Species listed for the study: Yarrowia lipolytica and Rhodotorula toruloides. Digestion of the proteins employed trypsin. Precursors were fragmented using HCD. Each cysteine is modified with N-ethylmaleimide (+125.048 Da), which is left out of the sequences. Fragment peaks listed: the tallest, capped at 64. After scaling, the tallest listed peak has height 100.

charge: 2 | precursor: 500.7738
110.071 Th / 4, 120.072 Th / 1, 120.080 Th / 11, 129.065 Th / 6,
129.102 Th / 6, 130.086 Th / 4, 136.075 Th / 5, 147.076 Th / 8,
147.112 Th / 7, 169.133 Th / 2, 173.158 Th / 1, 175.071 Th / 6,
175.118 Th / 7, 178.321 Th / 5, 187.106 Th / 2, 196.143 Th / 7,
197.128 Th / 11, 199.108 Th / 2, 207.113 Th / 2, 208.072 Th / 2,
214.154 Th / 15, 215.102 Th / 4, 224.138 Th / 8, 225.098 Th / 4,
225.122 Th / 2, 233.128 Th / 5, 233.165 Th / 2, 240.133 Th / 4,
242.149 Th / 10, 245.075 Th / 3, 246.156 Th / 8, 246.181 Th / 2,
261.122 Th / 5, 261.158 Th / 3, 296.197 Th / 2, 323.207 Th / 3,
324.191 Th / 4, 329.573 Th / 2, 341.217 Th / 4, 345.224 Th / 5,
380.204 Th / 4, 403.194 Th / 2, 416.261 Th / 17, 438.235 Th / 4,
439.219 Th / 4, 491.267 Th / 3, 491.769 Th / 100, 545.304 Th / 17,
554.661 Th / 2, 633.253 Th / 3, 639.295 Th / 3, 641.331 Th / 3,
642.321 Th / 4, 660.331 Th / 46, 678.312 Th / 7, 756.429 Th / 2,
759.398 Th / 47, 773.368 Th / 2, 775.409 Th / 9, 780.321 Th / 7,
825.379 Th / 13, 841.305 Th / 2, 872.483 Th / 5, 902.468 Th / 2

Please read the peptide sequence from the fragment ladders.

Taking the precursor at m/z 500.7738 with its charge of 2+, we get a neutral mass of 999.533 Da.

y series (read from the C-terminus; start 19.018, water plus a proton):
y1 175.118: +156.100 = R
y2 246.156: +71.038 = A
y3 345.224: +99.068 = V
y4 416.261: +71.037 = A
y5 545.304: +129.043 = E
y6 660.331: +115.027 = D
y7 759.398: +99.067 = V
y8 872.483: +113.085 = L/I
Beyond the last y ion, up to the whole peptide (MH+): 128.06 = Q

The b-ion series, read from the N-terminus, with a start of 1.007 (one proton):
b2 242.149: +241.142 = perhaps L/I + Q (order unknown)
b3 341.217: +99.068 = V

The peptide in the match is QLVDEAVAR, at 999.535 Da by calculation. Note that the steps do not separate L from I.

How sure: firm, 99%
Annotated peaks:
175.118  y1 +R
246.156  y2 +A
345.224  y3 +V
416.261  y4 +A
545.304  y5 +E
660.331  y6 +D
759.398  y7 +V
380.204  y7^2+
872.483  y8 +L
242.149  b2 +QL
341.217  b3 +V
642.321  y6-H2O
224.138  b2-H2O
225.122  b2-NH3
323.207  b3-H2O
324.191  b3-NH3
438.235  b4-H2O
439.219  b4-NH3
639.295  b6-NH3
214.154  a2
491.769  p-H2O^2+
187.106  int. VD-CO
215.102  int. VD
245.075  int. DE